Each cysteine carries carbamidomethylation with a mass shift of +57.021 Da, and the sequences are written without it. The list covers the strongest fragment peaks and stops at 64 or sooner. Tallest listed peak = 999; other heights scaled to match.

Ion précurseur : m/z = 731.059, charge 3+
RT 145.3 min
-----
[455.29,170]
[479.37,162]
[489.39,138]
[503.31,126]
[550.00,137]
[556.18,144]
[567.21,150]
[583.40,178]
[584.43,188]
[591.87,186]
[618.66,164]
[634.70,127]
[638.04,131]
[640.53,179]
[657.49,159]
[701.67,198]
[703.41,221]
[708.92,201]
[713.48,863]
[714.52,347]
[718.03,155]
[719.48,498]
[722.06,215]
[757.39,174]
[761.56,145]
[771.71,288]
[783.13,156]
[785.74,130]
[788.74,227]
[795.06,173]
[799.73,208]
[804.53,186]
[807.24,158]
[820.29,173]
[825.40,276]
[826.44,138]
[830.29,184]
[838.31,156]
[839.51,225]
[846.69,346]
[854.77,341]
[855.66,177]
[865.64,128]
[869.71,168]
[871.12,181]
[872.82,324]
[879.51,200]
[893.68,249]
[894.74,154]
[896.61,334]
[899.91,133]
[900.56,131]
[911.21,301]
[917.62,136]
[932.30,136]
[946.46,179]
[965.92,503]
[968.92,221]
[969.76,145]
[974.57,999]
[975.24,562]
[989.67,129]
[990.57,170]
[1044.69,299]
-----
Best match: NEGFQELVK[+8.0142]EIANQVLDTK[+8.0142]
Confidence: 0.98
Elemental formula: C83[13C]12H155N21[15N]4O33; Theoretical neutral mass: 2190.1503 Da; Share of listed intensity explained: 22%; Cleavages seen: 9 of 18; Protein: Elongation factor Ts (tsf, P64054); Location: 86-104; Neutral mass: 2190.155 Da
What each peak is: {"y5": 583.40, "y7": 825.40, "y8": 896.61, "y11 2+": 638.04, "y15 2+": 872.82, "y17 2+": 974.57, "b10 2+": 591.87, "b15 2+": 854.77, "b16 2+": 911.21, "y7 iso1": 826.44}

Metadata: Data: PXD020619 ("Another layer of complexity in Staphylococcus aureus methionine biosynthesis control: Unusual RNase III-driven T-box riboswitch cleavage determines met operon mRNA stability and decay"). The sample under study is from Staphylococcus aureus subsp. aureus str. Newman. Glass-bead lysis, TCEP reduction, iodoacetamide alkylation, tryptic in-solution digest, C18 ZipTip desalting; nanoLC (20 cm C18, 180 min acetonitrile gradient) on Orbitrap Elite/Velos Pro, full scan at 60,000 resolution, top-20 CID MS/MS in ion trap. The protein sample was treated with trypsin for digestion. MS2 fragmentation method: CID. Expect fragment mass errors of up to 0.5 m/z.